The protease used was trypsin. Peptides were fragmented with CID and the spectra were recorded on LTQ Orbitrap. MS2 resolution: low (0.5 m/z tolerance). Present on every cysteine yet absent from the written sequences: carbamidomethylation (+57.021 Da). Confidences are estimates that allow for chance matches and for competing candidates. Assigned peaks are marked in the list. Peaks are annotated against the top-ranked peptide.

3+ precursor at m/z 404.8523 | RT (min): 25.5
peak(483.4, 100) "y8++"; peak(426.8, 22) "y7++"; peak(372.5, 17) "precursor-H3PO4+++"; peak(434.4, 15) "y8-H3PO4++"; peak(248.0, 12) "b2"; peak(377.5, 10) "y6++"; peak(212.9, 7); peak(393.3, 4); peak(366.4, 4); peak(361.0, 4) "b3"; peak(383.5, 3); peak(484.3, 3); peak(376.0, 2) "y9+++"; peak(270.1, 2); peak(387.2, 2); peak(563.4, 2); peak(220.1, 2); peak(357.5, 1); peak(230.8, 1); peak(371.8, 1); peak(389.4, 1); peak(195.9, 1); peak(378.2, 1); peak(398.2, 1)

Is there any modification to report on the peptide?
Yes. Modification(s): phosphorylation on S7.

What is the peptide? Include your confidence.
SCLVKGS(+79.97)PER (secure, 99%)

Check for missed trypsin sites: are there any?
1 in total, after K5.